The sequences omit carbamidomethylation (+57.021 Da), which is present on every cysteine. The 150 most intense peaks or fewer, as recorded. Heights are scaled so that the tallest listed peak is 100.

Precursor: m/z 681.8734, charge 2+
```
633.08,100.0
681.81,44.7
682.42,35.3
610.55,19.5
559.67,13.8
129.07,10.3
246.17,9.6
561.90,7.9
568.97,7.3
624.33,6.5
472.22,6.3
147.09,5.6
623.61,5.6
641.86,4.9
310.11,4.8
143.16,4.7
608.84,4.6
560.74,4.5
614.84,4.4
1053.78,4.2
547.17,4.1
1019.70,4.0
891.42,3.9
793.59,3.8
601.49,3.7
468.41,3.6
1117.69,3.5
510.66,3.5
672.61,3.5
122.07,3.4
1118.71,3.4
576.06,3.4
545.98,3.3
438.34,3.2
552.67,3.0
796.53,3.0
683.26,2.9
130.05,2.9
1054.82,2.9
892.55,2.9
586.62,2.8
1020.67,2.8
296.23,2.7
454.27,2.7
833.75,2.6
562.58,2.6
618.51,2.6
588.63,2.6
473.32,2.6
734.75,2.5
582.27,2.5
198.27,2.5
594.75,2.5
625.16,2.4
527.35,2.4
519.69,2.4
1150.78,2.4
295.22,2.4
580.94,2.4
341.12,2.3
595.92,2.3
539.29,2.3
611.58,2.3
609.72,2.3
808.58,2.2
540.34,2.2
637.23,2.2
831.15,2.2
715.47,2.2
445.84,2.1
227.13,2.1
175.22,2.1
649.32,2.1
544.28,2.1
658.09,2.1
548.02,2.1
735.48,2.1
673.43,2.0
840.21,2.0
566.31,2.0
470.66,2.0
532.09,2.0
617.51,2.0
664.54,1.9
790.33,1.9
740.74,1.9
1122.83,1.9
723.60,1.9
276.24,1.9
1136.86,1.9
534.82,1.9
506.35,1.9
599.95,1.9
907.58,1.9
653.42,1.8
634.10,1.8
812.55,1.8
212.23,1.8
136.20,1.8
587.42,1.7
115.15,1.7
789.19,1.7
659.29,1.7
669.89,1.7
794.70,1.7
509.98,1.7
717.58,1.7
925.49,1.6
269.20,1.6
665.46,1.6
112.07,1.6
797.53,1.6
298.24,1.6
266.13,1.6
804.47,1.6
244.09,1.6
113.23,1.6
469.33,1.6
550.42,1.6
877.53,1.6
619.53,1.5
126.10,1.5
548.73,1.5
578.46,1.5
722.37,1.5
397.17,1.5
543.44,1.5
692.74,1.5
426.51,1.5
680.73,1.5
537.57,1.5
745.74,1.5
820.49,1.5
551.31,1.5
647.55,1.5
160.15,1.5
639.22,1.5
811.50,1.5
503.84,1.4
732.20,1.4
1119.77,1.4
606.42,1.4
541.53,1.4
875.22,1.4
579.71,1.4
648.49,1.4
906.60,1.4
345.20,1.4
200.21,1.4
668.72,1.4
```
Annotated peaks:
147.09 y1 +K
246.17 y2 +V
472.22 y4 +PE
341.12 b4
891.42 b9
129.07 y1-18
454.27 y4-18
793.59 b9-98
1019.70 b11-98
143.16 a2
559.67 b12-98(2+) or b11(2+)
633.08 precursor-98(2+)
473.32 y4 iso1
794.70 b9-98 iso1
892.55 b9 iso1
1020.67 b11-98 iso1
Rank 1: AVLGGKAT(ph)IPEVK
Confidence: 60%
Alternative assignments: none in contention
Observed mass: 1361.732 Da

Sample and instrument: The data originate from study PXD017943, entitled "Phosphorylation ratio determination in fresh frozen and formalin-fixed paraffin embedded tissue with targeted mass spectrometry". Taxonomy: Homo sapiens. Sample details: material: formalin-fixed paraffin-embedded brain tissue; clinical group: normal brain. The experiment used Orbitrap Fusion Lumos as its mass spectrometer. Fragment m/z values are accurate only to about 0.5.